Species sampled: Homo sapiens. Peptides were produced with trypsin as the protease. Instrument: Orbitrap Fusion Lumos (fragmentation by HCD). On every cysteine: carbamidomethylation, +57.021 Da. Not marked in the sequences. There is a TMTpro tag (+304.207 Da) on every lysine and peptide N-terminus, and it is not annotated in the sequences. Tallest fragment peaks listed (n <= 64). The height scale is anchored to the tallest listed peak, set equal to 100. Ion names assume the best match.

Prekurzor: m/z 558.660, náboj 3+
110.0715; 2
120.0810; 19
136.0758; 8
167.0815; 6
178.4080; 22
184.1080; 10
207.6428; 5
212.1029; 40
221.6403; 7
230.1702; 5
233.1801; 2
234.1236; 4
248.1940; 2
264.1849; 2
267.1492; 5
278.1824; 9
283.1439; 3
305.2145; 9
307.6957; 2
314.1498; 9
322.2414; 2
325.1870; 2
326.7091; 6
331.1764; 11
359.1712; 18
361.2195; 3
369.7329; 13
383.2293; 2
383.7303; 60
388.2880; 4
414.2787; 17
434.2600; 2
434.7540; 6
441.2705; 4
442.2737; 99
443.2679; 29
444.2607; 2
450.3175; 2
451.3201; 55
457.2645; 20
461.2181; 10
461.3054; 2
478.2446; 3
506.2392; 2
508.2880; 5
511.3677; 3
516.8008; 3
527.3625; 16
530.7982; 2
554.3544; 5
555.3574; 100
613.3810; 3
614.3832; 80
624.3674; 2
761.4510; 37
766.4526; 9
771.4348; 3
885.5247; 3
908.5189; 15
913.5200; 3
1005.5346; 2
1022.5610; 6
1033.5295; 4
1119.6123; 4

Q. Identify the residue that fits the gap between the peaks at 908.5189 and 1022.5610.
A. With a residue mass of 114.0429, asparagine (N) matches the gap of 114.0421.

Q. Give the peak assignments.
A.
451.3201	y1 +K
614.3832	y2 +Y
307.6957	y2^2+
761.4510	y3 +F
908.5189	y4 +F
1022.5610	y5 +N
1119.6123	y6 +P
442.2737	b1 +H
221.6403	b1^2+
555.3574	b2 +L
278.1824	b2^2+
326.7091	b3^2+ +P
766.4526	b4 +N
383.7303	b4^2+
913.5200	b5 +F
457.2645	b5^2+
530.7982	b6^2+ +F
1005.5346	y5-NH3
414.2787	a1
527.3625	a2
885.5247	a5
184.1080	int PN-CO
212.1029	int PN
325.1870	int LPN
359.1712	int PNF
506.2392	int PNFF
110.0715	imm. H
120.0810	imm. F
136.0758	imm. Y
305.2145	intact tag

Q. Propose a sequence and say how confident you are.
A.
- HLPNFFYK (99%)

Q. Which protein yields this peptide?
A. tRNA (guanine-N(7)-)-methyltransferase (METTL1, Q9UBP6), residues 144 to 151.

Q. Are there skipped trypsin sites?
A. No missed sites.

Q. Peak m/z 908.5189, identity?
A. The peak at m/z 908.5189 is the ion y4, which here means the last 4 residues (FFYK), charge 1+.